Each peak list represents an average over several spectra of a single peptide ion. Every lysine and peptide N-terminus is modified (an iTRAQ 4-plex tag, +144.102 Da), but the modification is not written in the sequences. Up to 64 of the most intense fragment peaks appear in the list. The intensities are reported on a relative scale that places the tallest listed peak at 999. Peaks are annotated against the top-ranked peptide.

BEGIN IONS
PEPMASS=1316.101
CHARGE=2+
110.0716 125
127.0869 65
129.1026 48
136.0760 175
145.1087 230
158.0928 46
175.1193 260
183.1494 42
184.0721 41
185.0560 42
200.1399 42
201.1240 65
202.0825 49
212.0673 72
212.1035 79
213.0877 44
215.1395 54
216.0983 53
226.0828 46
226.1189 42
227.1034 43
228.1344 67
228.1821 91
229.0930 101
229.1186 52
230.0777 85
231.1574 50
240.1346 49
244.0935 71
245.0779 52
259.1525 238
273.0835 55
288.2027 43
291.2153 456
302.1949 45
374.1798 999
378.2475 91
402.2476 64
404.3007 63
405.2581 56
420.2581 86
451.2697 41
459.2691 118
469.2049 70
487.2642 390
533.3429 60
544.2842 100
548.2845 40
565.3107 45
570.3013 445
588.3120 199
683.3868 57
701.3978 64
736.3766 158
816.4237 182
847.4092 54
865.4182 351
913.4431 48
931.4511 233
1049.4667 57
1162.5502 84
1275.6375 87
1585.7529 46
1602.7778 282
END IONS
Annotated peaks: {"175.1193": "y1 +R", "288.2027": "y2 +L", "451.2697": "y3 +Y", "565.3107": "y4 +N", "736.3766": "y6 +GN", "865.4182": "y7 +E", "259.1525": "b1 +N", "374.1798": "b2 +D", "487.2642": "b3 +L", "588.3120": "b4 +T", "701.3978": "b5 +L", "816.4237": "b6 +D", "931.4511": "b7 +D", "158.0928": "y1-NH3", "548.2845": "y4-NH3", "847.4092": "y7-H2O", "1049.4667": "y9-H3PO4", "1162.5502": "y10-H3PO4", "1275.6375": "y11-H3PO4", "1602.7778": "y14-H3PO4", "570.3013": "b4-H2O", "683.3868": "b5-H2O", "913.4431": "b7-H2O", "231.1574": "a1", "459.2691": "a3", "201.1240": "int(DL-CO)", "213.0877": "int(DP)", "215.1395": "int(LT)", "229.0930": "int(NN)", "229.1186": "int(DL)", "245.0779": "int(DE)", "136.0760": "immonium Y", "145.1087": "tag ion"}
Peptide: NDLTLDDPTELIS[+79.9663]DEGNNYLR
Probability correct: 98%
PTMs: phosphorylation on S13
Elemental formula: C105[13C]3H172N28[15N]O45P
Calculated mass: 2630.1871 Da
Intensity explained: 70%
Bond coverage: 13 of 20
Organism: Plasmodium falciparum

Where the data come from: Species: Plasmodium falciparum. Precursor fragmentation: HCD.